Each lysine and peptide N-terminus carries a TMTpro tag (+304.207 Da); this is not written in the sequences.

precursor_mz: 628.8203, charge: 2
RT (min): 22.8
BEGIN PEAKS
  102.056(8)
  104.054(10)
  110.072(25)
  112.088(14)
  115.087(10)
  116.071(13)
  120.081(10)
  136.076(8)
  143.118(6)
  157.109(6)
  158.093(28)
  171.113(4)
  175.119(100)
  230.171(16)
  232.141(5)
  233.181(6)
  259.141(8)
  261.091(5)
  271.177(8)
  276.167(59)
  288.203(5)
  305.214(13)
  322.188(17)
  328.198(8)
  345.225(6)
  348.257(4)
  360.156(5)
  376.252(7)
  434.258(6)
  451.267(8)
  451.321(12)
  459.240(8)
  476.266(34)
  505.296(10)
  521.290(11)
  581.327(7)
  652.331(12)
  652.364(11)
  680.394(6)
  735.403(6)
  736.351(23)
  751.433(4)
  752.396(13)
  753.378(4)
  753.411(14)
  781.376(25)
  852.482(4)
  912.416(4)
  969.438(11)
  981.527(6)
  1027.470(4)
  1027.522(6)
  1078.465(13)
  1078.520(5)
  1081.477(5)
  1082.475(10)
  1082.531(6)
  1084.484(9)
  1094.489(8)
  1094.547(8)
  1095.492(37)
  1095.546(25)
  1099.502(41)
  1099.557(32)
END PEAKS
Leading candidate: SEMEMGLR
Conf.: 0.99
Modifications: only the fixed ones
Formula: C45[13C]7H90N12[15N]2O17S2
Theoretical neutral mass: 1255.6225 Da
Cleavages seen: 6 of 7
Protein: Hexokinase-1 (Hk1, P17710)
Location: 549-556
Protein's organism: Mus musculus
Residues the ladder does not order: S1-E2
Matched peaks:
175.119,y1
476.266,y4
158.093,y1-NH3
781.376,b4
736.351,y6
112.088,imm R-NH3
305.214,tag ion
652.331,b3
969.438,b6
521.290,b2
104.054,imm M
459.240,y4-NH3
328.198,y3-NH3
271.177,y2-NH3
102.056,imm E
345.225,y3
157.109,y1-H2O
288.203,y2
912.416,b5
753.378,a4

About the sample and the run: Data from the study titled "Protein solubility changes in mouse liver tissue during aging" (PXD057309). The biological source of the sample is Mus musculus. Sample details: run type: fraction series; material: liver; fraction: 22. Digest: trypsin. Instrument and fragmentation method: Orbitrap Exploris 480, HCD.